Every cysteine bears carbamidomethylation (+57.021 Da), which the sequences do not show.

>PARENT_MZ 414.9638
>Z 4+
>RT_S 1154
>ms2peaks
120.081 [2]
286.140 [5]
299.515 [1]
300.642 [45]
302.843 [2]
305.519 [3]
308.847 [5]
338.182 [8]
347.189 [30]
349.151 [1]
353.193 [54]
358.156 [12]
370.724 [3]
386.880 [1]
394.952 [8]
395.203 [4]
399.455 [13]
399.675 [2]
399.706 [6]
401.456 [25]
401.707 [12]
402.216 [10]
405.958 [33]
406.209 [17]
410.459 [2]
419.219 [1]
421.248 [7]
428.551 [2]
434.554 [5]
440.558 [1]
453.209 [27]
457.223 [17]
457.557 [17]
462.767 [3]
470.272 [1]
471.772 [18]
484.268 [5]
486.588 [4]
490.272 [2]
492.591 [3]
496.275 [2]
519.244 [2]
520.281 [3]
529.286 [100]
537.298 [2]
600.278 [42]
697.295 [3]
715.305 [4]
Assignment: AKQAAKAATTDFDRY (confidence 99%)
Formula: C72H113N21O24; Mass error: -0.4 ppm; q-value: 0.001; Protein match: Large ribosomal subunit protein eL14 domain-containing protein (CHLRE_17g701200v5, A8IQE3); Residues: 94-108
Labelled peaks: b11++ at 529.286; b11+++ at 353.193; y4++ at 300.642; y4+ at 600.278; y3+ at 453.209; b10++ at 471.772; y5++ at 358.156; b12+++ at 402.216; y2+ at 338.182; b9++ at 421.248; y5+ at 715.305; b10-H2O++ at 462.767; b11-H2O++ at 520.281; y5-H2O+ at 697.295; b14+++ at 492.591; b8++ at 370.724; y6-H2O++ at 399.675; imm(F) at 120.081; precursor-H2O++++ at 410.459; y5-H2O++ at 349.151; b13+++ at 440.558; b5+ at 470.272

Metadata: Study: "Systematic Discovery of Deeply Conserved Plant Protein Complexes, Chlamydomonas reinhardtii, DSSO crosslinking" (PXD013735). Source organism: Chlamydomonas reinhardtii. Sample details: run type: fraction series; strain: UTEX 90; material: whole-cell native extract; treatment: DSSO crosslinking (0.5 mM, 1 hour); extract: size exclusion chromatography fraction of native extract; fraction: SEC fraction 6. Enzyme used for proteolysis: chymotrypsin. The mass spectrometer used was Orbitrap Fusion Lumos, with CID as the fragmentation method.